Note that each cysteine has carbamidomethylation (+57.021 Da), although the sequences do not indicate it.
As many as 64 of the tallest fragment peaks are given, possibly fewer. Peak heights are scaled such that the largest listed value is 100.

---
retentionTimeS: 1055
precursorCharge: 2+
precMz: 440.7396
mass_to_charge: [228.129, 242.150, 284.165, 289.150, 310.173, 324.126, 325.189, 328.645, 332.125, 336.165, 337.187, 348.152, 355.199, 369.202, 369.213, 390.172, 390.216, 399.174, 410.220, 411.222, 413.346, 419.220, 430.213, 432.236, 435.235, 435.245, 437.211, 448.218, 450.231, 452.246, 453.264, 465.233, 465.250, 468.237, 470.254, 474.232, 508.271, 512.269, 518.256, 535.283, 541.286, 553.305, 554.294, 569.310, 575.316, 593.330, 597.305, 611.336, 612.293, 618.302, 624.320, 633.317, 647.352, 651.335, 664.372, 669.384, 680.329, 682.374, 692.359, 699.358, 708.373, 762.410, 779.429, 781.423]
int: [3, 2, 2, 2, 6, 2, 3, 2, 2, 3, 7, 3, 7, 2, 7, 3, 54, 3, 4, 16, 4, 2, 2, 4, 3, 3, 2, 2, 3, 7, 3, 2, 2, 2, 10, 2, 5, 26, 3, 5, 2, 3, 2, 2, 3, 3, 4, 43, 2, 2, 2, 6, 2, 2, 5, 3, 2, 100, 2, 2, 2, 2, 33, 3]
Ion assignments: {"310.173": "y2+ +YK", "411.222": "y3+ +T", "512.269": "y4+ +T", "611.336": "y5+ +V", "682.374": "y6+ +A", "779.429": "y7+ +P", "390.216": "y7++", "369.213": "b4+", "470.254": "b5+ +T", "593.330": "y5-H2O+", "452.246": "b5-H2O+", "242.150": "a3+", "465.233": "int. VTTY", "633.317": "int. PAVTTY"}
Possible sequences:
1. TPAVTTYK | 0.99
Theoretical neutral mass: 879.4702 Da | Error: -6.3 ppm | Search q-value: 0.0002 | From protein: Immunoglobulin G-binding protein G (spg, P06654) | Position in protein: 293-300 | Protein's organism: Streptococcus sp. | Specificity: one end was not made by the enzyme | Order taken from the database: Y7-K8

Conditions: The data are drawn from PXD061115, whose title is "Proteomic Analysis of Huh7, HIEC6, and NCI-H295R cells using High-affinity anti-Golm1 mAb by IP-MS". The sample was obtained from Homo sapiens. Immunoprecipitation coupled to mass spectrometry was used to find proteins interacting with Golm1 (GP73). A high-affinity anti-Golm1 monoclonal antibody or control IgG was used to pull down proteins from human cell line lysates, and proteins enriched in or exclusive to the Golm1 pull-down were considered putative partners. The sample: strain: NCI-H295R; treatment: control IgG pull-down; extract: immunoprecipitation. Digested with trypsin. The experiment used Bruker Daltonics timsTOF series as its mass spectrometer.